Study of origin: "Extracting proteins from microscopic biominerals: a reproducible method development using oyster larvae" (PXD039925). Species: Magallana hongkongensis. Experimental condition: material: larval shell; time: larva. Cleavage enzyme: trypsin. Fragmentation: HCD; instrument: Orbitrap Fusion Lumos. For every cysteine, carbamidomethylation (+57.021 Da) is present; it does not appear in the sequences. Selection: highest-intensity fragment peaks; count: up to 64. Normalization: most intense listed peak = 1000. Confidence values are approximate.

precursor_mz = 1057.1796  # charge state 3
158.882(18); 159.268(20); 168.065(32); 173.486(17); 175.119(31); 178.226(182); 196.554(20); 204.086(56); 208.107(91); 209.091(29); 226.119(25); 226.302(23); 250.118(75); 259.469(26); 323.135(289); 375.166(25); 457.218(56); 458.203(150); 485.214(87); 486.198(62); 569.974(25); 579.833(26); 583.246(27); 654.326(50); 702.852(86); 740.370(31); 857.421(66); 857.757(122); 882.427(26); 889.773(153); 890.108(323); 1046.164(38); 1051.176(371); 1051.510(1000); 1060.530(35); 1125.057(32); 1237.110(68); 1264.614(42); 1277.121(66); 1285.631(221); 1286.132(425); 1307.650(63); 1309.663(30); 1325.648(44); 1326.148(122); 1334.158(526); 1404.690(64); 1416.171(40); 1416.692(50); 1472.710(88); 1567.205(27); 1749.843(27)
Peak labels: 175.12 -> y1 +R; 1307.65 -> y11; 654.33 -> y11 2+; 1404.69 -> y12 +P; 702.85 -> y12 2+; 1060.53 -> y18 2+; 1237.11 -> y21 2+ +PQQ; 1285.63 -> y22 2+ +P; 1334.16 -> y23 2+ +P; 1472.71 -> y25 2+ +NY; 226.12 -> b2 +QP; 740.37 -> y6-NH3; 1277.12 -> y22-NH3 2+; 1325.65 -> y23-NH3 2+; 208.11 -> b2-H2O; 209.09 -> b2-NH3; 323.14 -> b3-NH3; 485.21 -> b4-H2O; 486.20 -> b4-NH3; 583.25 -> b5-NH3; 1051.18 -> precursor-H2O 3+; 1051.51 -> precursor-NH3 3+; 375.17 -> int PNY; 1286.13 -> y22 2+ isotope; 1326.15 -> y23-NH3 2+ isotope
Call: QPNYPPPQQNSRPNFPPPQNNPTQQQR 90%
Modified residues: none
Chemical formula: C137H205N45O43
Calculated mass: 3168.5238 Da
Error: -2.2 ppm
Share of listed intensity explained: 70%
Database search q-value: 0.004
Neutral mass: 3168.517 Da
Residues the ladder does not order: Q1-P2, N3-Y4, P7-Q9, N10-F15, P17-Q26